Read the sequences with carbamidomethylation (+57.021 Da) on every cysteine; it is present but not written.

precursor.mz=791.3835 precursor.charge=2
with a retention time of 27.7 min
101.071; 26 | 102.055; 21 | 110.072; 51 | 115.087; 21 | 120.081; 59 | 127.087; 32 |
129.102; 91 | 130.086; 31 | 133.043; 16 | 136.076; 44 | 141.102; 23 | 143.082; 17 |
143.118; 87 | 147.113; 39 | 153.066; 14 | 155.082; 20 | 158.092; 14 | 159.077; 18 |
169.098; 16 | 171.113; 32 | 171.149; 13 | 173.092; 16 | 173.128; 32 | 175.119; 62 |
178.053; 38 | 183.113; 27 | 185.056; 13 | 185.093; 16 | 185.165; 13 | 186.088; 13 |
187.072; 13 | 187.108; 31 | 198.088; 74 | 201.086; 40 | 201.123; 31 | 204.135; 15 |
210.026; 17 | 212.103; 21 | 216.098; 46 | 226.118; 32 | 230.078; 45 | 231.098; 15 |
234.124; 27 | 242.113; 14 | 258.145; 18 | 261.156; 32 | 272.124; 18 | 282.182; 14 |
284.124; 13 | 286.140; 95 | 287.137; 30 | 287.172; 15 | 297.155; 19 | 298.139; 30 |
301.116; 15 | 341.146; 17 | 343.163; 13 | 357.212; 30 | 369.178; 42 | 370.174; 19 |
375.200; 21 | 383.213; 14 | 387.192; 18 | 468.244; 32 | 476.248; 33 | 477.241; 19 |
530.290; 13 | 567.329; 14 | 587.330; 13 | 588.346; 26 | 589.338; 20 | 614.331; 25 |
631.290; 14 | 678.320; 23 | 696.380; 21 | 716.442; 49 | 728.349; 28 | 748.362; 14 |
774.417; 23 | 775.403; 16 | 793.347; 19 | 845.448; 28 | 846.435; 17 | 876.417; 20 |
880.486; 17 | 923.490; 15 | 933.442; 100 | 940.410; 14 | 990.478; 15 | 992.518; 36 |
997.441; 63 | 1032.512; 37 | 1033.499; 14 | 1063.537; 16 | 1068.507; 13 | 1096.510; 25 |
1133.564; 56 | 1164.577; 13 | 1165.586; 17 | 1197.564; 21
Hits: {"VADVTVGFDQVM[Oxidation]ER": "99%"}
Mods: oxidation on M12
Intensity explained: 33%
Backbone bonds with an ion: 10 of 13
Neutral mass: 1580.752 Da
Order not shown by the fragments: V1-A2, V11-E13
Peak labels: imm. Q (101.07); imm. E (102.06); imm. F (120.08); a(2) (143.12); y(1)-NH3 (158.09); b(2) (171.11); y(1) (175.12); a(3) (258.15); b(3) (286.14); y(2)-NH3 (287.14); int. DQV (343.16); int. VTVG (357.21); b(5)-H2O (468.24); y(5) (678.32); y(6) (793.35); y(7)-CH4SO (876.42); y(8)-CH4SO (933.44); y(7) (940.41); y(8) (997.44); b(10) (1032.51); y(9) (1096.51); y(10)-CH4SO (1133.56); y(10) (1197.56)

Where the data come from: The sample analysed here came from Methylomonas sp. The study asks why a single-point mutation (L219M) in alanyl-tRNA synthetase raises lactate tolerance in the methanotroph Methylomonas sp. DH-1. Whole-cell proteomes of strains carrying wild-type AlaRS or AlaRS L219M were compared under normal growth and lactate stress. Cell lysate proteins (100 µg) in TEAB reduced with DTT, alkylated with IAA, trypsin-digested, desalted on Oasis HLB; nanoLC on PepMap C18 50 cm, 130 min gradient; Q Exactive Plus positive mode, data-dependent top 12. Conditions of this sample: strain: DH-1; material: cells; medium: nitrate mineral salts medium with 20% methane. Cleavage enzyme: trypsin. Recorded with HCD fragmentation (instrument: Q Exactive Plus).